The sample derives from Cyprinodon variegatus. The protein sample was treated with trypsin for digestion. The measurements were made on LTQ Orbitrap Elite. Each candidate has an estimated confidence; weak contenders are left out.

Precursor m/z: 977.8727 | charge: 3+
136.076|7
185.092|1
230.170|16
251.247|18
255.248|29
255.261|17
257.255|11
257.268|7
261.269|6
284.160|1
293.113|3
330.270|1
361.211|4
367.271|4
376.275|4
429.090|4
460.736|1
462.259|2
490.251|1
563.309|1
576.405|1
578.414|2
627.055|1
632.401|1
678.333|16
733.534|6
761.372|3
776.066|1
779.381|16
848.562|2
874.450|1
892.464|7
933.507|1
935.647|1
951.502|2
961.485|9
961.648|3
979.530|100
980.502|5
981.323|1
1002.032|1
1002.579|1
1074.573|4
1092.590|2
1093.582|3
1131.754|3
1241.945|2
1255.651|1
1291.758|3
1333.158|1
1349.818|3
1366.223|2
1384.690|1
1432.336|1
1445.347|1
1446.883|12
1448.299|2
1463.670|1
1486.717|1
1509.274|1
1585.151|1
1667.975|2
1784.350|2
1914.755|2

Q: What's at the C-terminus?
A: Lysine, K.

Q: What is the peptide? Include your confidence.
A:
#1 [TMT6plex]-MTTDTLSIYETPSMGLLDK[TMT6plex]K[TMT6plex], probability 0.99

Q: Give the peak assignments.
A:
  230.170 cleaved tag
  779.381 b5
  678.333 b4
  1446.883 y9
  961.485 b7-H2O
  136.076 imm(Y)
  892.464 b6
  733.534 y2
  361.211 b1
  1074.573 b8-H2O
  367.271 y2²⁺
  376.275 y1
  1131.754 y6
  1349.818 y8
  761.372 b5-H2O
  961.648 y4
  1092.590 b8
  848.562 y3
  462.259 b2
  1384.690 b10
  874.450 b6-H2O
  563.309 b3
  1255.651 b9